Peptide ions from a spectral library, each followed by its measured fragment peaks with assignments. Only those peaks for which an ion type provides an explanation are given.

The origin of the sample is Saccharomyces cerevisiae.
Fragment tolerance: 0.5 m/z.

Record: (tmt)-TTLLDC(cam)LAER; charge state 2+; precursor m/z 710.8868
287.17: 3 = y2-NH3
303.09: 3 = a1
331.22: 6 = b1
432.21: 6 = b2
517.16: 2 = a3
545.33: 14 = b3
630.21: 3 = y5-H2O
631.28: 5 = y5-NH3
648.30: 100 = y5
649.31: 4 = y5+i
658.37: 14 = b4
701.91: 27 = prec-H2O^2
763.26: 8 = y6
773.46: 86 = b5
774.49: 5 = b5+i
876.46: 9 = y7
933.43: 9 = b6
989.43: 7 = y8
1046.39: 6 = b7
1090.48: 16 = y9
1117.46: 9 = b8
1246.55: 17 = b9
Confidence: confident, 99%

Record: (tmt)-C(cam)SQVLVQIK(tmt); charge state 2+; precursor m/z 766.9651
362.12: 13 = a1
376.23: 78 = y1
390.16: 27 = b1
449.31: 7 = a2
477.15: 16 = b2
489.30: 50 = y2
577.30: 13 = a3
599.45: 9 = y3-H2O
600.34: 20 = y3-NH3
605.28: 57 = b3
617.37: 86 = y3
676.34: 13 = a4
704.34: 88 = b4
716.47: 66 = y4
758.26: 58 = prec-H2O^2
817.48: 95 = b5
829.76: 84 = y5
916.57: 100 = b6
1044.65: 74 = b7
1056.68: 16 = y7
1143.90: 39 = y8
1157.61: 49 = b8
Confidence: confident, 99%

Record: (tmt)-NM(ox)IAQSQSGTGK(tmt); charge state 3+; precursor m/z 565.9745
376.19: 16 = y1
433.15: 32 = y2
433.98: 12 = y2+i
445.61: 15 = b6^2
534.06: 16 = y3
546.99: 8 = y9^2
553.09: 47 = b8^2
560.02: 100 = prec-H2O^3
591.46: 6 = y4
632.59: 56 = b10^2
675.41: 7 = b4
803.37: 11 = b5
1018.52: 8 = b7
Confidence: confident, 99%

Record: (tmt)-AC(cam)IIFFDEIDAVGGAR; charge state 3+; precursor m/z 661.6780
303.14: 16 = y3
360.12: 55 = y4
361.24: 5 = y4+i
459.25: 21 = y5
491.28: 14 = b6^2
530.31: 15 = y6
574.25: 5 = b3
613.28: 11 = b8^2
645.32: 33 = y7
646.46: 7 = y7+i
648.91: 5 = y12^2
669.97: 18 = b9^2
687.44: 27 = b4
727.44: 11 = b10^2
758.43: 11 = y8
763.02: 71 = b11^2
812.59: 100 = b12^2
834.42: 21 = b5
835.54: 4 = b5+i
841.10: 41 = b13^2
869.55: 9 = b14^2
887.55: 4 = y9
905.20: 9 = b15^2
981.71: 17 = b6
1225.54: 7 = b8
Confidence: confident, 99%